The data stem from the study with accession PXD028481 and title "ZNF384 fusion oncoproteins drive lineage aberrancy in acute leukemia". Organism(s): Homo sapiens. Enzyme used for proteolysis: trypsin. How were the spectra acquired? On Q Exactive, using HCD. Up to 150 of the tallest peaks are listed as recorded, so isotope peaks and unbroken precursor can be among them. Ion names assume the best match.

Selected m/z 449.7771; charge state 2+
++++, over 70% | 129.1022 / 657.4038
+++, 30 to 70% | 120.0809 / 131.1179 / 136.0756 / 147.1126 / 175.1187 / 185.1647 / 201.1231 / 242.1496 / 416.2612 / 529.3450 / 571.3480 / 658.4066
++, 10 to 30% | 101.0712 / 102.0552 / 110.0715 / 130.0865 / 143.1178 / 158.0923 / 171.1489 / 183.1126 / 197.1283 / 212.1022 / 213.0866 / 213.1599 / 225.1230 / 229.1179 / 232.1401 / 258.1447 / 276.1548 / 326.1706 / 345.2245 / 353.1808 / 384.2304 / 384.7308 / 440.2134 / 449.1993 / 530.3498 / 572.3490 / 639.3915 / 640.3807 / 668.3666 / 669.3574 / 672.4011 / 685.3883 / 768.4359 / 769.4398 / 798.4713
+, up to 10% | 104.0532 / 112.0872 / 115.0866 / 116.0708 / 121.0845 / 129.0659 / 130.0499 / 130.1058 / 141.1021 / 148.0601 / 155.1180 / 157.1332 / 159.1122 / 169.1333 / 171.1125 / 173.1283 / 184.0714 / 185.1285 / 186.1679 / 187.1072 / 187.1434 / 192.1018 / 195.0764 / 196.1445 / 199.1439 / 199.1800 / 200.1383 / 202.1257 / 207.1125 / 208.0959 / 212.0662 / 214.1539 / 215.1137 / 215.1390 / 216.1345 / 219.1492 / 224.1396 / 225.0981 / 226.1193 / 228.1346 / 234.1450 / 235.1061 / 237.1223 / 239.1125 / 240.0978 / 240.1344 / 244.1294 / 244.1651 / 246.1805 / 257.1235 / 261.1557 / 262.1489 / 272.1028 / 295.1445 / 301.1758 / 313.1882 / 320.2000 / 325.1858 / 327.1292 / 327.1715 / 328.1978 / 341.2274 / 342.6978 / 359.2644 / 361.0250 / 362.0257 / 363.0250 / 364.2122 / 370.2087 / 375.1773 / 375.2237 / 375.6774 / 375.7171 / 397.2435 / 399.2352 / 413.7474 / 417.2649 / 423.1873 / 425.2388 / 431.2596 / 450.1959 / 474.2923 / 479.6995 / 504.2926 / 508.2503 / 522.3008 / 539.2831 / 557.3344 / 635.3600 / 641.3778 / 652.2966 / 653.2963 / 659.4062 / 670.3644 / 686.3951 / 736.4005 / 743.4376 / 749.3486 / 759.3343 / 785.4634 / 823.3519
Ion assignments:
y1 +R	175.12
y2 +G	232.14
y3 +L	345.22
y4 +A	416.26
y5 +L	529.35
y6 +Q	657.40
y7 +Q	785.46
b2 +LQ	242.15
b3 +Q	370.21
y1-NH3	158.09
y2-NH3	215.11
y3-NH3	328.20
y4-NH3	399.24
y6-NH3	640.38
y7-NH3	768.44
b2-H2O	224.14
b2-NH3	225.12
b3-NH3	353.18
a2	214.15
internal QLA	313.19
imm(Q)	101.07
imm(R-NH3)	112.09
y4+i	417.26
y5+i	530.35
y6+i	658.41
y6+2i	659.41
y7-NH3+i	769.44
Top candidate: LQQLALGR
Confidence: 99%
Lower-ranked matches: nothing close
Mods: none | Molecular formula: C39H71N13O11 | Theoretical neutral mass: 897.5396 Da | Mass error: +0.1 ppm | Matched intensity: 29% | Backbone bonds with an ion: 7 of 7 | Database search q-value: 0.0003 | From protein: RNA-binding protein 15 (RBM15, Q96T37) | Position in protein: 307-314 | Neutral mass: 897.540 Da